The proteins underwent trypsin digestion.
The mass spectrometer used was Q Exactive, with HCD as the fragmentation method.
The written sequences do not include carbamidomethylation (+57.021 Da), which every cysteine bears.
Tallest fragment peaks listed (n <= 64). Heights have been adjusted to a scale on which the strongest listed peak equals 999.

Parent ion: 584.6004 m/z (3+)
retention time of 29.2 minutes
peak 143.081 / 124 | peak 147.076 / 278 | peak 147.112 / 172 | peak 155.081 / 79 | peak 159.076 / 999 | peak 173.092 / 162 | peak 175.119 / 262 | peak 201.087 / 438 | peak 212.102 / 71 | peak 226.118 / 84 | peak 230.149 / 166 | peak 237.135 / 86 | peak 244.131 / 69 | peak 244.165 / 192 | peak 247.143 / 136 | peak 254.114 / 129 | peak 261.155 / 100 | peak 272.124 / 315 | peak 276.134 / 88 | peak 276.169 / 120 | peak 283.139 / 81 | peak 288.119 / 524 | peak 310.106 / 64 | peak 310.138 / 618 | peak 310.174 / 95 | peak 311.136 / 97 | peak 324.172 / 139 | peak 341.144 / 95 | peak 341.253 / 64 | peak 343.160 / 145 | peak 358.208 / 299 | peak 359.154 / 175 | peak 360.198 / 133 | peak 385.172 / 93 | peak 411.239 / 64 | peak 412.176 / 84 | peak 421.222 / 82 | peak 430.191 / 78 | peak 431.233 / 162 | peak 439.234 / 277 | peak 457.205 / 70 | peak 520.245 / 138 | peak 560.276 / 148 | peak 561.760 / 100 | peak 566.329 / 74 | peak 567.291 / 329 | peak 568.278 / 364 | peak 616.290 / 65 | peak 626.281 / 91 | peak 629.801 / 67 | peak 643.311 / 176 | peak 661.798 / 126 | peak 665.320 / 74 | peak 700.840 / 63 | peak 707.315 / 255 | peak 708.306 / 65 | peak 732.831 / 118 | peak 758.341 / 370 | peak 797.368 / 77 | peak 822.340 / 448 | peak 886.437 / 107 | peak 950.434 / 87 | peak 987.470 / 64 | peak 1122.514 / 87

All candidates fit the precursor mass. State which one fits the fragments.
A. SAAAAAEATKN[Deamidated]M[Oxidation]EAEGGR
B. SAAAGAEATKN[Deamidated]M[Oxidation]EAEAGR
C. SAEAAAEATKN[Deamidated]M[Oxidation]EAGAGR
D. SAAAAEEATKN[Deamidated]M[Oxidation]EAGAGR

Select C (SAEAAAEATKN[Deamidated]M[Oxidation]EAGAGR).

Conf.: high, 99%
Ion assignments: b2 159.076, y1 175.119, internal AEA-H2O 254.114, internal AEA 272.124, b3 288.119, b4-H2O 341.144, internal AEAA 343.160, b4 359.154, y4 360.198, b5-H2O 412.176, b5 430.191, y5 431.233, y6 560.276, y11++ 561.760, y12++ 626.281, y13-CH4SO++ 629.801, y7-CH4SO 643.311, y13++ 661.798, y15-CH4SO++ 700.840, y7 707.315, y15++ 732.831, y8-CH4SO 758.341, y16++ 797.368, y8 822.340, y9-CH4SO 886.437, y9 950.434, y11 1122.514